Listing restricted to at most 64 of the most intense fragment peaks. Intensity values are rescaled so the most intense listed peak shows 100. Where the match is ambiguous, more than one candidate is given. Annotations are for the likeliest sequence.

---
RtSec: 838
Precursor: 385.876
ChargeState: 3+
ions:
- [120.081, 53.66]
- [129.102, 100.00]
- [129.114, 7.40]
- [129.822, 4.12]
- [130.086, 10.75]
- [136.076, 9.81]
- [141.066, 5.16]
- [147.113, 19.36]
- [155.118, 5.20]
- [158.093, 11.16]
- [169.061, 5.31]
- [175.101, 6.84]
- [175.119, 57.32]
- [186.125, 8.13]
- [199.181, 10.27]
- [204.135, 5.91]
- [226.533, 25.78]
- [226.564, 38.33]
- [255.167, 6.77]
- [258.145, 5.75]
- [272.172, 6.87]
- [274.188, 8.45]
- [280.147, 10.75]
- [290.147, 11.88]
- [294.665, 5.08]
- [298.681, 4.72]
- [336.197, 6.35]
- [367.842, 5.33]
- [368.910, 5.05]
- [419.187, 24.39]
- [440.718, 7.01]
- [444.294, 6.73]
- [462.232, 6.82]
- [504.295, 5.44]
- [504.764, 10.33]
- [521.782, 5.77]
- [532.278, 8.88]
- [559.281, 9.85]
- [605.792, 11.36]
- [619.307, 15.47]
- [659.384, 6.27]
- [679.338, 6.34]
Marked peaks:
imm. R	129.114
y1-NH3	158.093
y1	175.119
y2	290.147
y3	419.187
y4	532.278
y5	619.307
Potential peptides:
  KHSALSIEDR | 0.99
PTMs: none
Calculated mass: 1154.6044 Da
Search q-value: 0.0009
Precursor neutral mass: 1154.606 Da
Order not fixed by the main ion series: K1-L5

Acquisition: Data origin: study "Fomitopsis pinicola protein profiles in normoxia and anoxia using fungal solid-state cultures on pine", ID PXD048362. The sample was sourced from Fomitopsis pinicola. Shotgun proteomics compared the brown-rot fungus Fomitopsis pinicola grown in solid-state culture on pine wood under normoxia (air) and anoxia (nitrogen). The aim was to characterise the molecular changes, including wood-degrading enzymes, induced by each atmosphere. Proteolytic enzyme: trypsin. Instrument for these spectra: Orbitrap Exploris 480.